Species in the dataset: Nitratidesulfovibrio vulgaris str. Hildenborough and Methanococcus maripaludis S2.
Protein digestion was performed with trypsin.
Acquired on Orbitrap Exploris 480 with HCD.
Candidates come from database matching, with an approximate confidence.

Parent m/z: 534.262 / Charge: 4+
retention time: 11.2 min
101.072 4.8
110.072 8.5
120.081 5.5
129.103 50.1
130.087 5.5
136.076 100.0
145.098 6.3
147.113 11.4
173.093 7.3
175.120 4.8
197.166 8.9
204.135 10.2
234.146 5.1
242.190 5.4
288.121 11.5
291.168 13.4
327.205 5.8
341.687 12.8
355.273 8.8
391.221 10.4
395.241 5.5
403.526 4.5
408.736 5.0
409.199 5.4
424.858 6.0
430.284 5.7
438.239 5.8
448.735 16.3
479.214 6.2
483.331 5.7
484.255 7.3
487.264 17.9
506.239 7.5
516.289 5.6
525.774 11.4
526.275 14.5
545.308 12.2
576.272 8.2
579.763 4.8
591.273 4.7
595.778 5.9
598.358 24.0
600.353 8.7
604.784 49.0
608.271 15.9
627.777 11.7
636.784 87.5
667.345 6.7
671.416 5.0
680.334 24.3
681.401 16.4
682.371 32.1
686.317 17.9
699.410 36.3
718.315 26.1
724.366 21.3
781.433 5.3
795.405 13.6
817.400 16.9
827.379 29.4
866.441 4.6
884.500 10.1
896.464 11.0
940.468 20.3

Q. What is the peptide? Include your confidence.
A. KIIQDTYGGM(ox)GHHGGGAFSGK
Match confidence: firm

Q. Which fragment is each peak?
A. 147.11 is y1, 204.14 is y2, 291.17 is y3, 438.24 is y4, 680.33 is y8, 817.40 is y9, 409.20 is y9^2, 506.24 is y11^2, 579.76 is y12^2, 608.27 is y13^2, 636.78 is y14^2, 424.86 is y14^3, 718.32 is y15^2, 479.21 is y15^3, 242.19 is b2, 355.27 is b3, 483.33 is b4, 598.36 is b5, 699.41 is b6, 129.10 is y1-H2O, 130.09 is y1-NH3, 576.27 is y13-CH4SO^2, 604.78 is y14-CH4SO^2, 627.78 is y14-H2O^2, 686.32 is y15-CH4SO^2, 681.40 is b6-H2O, 671.42 is a6, 101.07 is immonium Q, 110.07 is immonium H, 120.08 is immonium F, 136.08 is immonium Y